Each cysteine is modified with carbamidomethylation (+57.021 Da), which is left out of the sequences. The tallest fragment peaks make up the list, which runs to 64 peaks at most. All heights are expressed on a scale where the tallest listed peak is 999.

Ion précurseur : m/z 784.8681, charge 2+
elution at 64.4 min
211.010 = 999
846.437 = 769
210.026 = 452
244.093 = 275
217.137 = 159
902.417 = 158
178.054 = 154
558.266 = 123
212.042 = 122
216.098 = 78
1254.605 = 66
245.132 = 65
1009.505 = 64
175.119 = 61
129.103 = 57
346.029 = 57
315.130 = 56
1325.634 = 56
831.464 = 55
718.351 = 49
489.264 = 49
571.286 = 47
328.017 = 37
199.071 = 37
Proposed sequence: NEAGSTYPPYNVEK - 0.90
Modified residues: none; Monoisotopic mass: 1567.7155 Da; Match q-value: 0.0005; Organism: Pseudomonas aeruginosa; Observed mass: 1567.722 Da; Order taken from the database: N1-E2, G4-T6, P8-Y10, N11-K14
Annotated peaks:
129.103  y1-H2O
216.098  a2
244.093  b2
315.130  b3
489.264  y4
571.286  PPYNV internal
846.437  y7
1009.505  y8
1254.605  y11
1325.634  y12

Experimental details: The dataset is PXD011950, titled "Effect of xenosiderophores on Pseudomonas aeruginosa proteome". The sample under study is from Pseudomonas aeruginosa PAO1. Digestion protease: trypsin. Instrument used: Q Exactive.